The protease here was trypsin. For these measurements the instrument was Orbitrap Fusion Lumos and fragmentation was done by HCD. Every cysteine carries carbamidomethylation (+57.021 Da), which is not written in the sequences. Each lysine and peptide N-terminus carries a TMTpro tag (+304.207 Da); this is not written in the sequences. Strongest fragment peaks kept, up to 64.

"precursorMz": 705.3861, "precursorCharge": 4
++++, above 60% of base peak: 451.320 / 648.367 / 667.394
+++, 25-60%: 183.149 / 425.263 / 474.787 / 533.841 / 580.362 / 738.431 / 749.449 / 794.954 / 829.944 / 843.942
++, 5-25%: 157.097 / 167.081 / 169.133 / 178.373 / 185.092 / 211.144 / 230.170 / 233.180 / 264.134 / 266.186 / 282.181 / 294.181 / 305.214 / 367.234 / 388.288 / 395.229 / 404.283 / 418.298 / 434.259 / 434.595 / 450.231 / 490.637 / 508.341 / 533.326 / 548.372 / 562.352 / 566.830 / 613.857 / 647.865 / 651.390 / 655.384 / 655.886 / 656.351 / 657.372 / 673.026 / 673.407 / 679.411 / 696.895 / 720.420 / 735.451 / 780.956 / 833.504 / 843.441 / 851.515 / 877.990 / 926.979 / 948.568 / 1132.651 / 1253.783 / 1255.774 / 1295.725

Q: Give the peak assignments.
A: {"451.320": "y1", "580.362": "y2", "667.394": "y3", "738.431": "y4", "851.515": "y5", "948.568": "y6", "474.787": "y6(2+)", "1132.651": "y8", "566.830": "y8(2+)", "404.283": "b1", "533.326": "b2", "533.841": "b4(2+)", "613.857": "b5(2+)", "843.942": "b9(2+)", "562.352": "y2-H2O", "720.420": "y4-H2O", "833.504": "y5-H2O", "655.886": "y10-H2O(2+)", "1295.725": "b6-H3PO4", "648.367": "b6-H3PO4(2+)", "696.895": "b7-H3PO4(2+)", "794.954": "b9-H3PO4(2+)", "926.979": "b11-H2O(2+)", "157.097": "PS-CO internal", "167.081": "PS-H2O internal", "183.149": "PL-CO internal", "185.092": "PS internal", "211.144": "PL internal", "282.181": "PLA internal", "294.181": "PPV internal", "395.229": "PSPL internal", "305.214": "cleaved tag"}

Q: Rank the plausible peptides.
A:
  VETKCS[Phospho]PPVPSPLASEK (confidence 99%)

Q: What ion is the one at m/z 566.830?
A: That's y8(2+) at m/z 566.830, in other words the last 8 residues (PSPLASEK), charge 2+.

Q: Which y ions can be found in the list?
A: y1, y2, y3, y4, y5, y6 and y8.

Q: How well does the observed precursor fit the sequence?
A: The theoretical value, m/z 705.3865, yields a relative error of -0.6 ppm.

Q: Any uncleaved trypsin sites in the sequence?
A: 1, after K4.